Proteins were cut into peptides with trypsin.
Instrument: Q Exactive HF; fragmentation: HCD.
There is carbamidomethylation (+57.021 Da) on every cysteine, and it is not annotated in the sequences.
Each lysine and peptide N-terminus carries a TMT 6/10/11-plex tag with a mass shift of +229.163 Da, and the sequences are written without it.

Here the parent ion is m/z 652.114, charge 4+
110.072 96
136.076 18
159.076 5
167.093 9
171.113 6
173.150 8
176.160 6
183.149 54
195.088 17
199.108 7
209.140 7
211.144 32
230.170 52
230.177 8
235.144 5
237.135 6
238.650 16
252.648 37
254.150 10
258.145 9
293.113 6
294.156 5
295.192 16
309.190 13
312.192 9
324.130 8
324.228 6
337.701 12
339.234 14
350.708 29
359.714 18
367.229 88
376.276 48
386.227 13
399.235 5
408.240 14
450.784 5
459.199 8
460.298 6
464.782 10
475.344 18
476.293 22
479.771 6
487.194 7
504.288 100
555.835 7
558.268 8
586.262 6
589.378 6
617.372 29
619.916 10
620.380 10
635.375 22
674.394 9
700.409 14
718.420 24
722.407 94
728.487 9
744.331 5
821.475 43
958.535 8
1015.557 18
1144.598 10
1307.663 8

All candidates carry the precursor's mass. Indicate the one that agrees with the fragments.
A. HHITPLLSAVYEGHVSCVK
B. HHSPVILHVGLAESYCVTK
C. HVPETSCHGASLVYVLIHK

Answer: A, HHITPLLSAVYEGHVSCVK. A count of matched b and y ions gives 19 for A, 4 for B and 2 for C.

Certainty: 99%
Labelled peaks: 110.072 -> imm(H), 136.076 -> imm(Y), 159.076 -> int(SA), 167.093 -> int(GH-28), 171.113 -> int(AV), 183.149 -> int(PL-28), 195.088 -> int(GH), 199.108 -> int(TP), 209.140 -> int(HV-28), 211.144 -> int(PL), 230.170 -> tag ion, 237.135 -> int(HV), 252.648 -> b2^2, 258.145 -> int(SAV), 293.113 -> int(YE), 294.156 -> int(GHV), 309.190 -> b3^2, 312.192 -> int(ITP), 324.130 -> int(EGH), 324.228 -> int(PLL), 339.234 -> a1, 350.708 -> b4-18^2, 359.714 -> b4^2, 367.229 -> b1, 376.276 -> y1, 399.235 -> b5-18^2, 408.240 -> b5^2, 464.782 -> b6^2, 475.344 -> y2, 476.293 -> a2, 479.771 -> y6^2, 487.194 -> int(YEGH), 504.288 -> b2, 555.835 -> b8-18^2, 589.378 -> a3, 617.372 -> b3, 635.375 -> y3, 700.409 -> b4-18, 718.420 -> b4, 722.407 -> y4, 821.475 -> y5, 958.535 -> y6, 1015.557 -> y7, 1144.598 -> y8, 1307.663 -> y9